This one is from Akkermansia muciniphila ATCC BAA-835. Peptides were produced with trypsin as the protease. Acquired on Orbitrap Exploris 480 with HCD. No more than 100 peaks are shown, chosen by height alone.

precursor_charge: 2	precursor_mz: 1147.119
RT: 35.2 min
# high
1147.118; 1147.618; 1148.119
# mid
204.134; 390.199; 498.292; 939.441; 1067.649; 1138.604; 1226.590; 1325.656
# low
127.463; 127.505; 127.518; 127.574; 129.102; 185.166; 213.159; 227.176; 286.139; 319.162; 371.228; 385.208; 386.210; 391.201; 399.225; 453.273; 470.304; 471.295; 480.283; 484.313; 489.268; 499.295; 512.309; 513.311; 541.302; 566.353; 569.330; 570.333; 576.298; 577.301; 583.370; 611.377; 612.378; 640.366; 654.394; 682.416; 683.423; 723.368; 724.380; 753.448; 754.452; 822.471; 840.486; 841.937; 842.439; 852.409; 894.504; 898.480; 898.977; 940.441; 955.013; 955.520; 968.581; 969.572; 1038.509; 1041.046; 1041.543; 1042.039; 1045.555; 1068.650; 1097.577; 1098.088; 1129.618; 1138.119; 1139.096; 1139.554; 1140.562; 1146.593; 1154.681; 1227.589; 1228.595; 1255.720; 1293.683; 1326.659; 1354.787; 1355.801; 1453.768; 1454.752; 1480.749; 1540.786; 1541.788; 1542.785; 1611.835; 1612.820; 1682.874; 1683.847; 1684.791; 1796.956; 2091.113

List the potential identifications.
1. VLGDLIAASKVSTVSEFSVADGK, secure

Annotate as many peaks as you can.
204.134 [y2] | 319.162 [y3] | 390.199 [y4] | 489.268 [y5] | 576.298 [y6] | 723.368 [y7] | 852.409 [y8] | 939.441 [y9] | 1038.509 [y10] | 1139.554 [y11] | 1226.590 [y12] | 1325.656 [y13] | 1453.768 [y14] | 1540.786 [y15] | 1611.835 [y16] | 1682.874 [y17] | 841.937 [y17++] | 898.480 [y18++] | 955.013 [y19++] | 1041.046 [y21++] | 1097.577 [y22++] | 213.159 [b2] | 385.208 [b4] | 498.292 [b5] | 611.377 [b6] | 682.416 [b7] | 753.448 [b8] | 840.486 [b9] | 968.581 [b10] | 1067.649 [b11] | 1154.681 [b12] | 1255.720 [b13] | 1354.787 [b14] | 1045.555 [b21++] | 129.102 [y1-H2O] | 480.283 [b5-H2O] | 822.471 [b9-H2O] | 569.330 [b12-NH3++] | 185.166 [a2] | 1138.119 [prec-H2O++] | 1138.604 [prec-NH3++] | 1147.118 [prec++] | 227.176 [internal LI] | 286.139 [internal LGD] | 399.225 [internal LGDL] | 386.210 [b4 isotope] | 391.201 [y4 isotope] | 499.295 [b5 isotope] | 577.301 [y6 isotope] | 612.378 [b6 isotope] | 683.423 [b7 isotope] | 754.452 [b8 isotope] | 842.439 [y17++ isotope] | 898.977 [y18++ isotope] | 940.441 [y9 isotope] | 955.520 [y19++ isotope] | 1041.543 [y21++ isotope] | 1042.039 [y21++ 2nd isotope] | 1068.650 [b11 isotope] | 1098.088 [y22++ isotope] | 1139.096 [prec-NH3++ isotope] | 1140.562 [y11 isotope] | 1147.618 [prec++ isotope] | 1148.119 [prec++ 2nd isotope] | 1227.589 [y12 isotope] | 1228.595 [y12 2nd isotope] | 1326.659 [y13 isotope] | 1355.801 [b14 isotope] | 1541.788 [y15 isotope] | 1542.785 [y15 2nd isotope]

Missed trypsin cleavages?
1 altogether: after K10.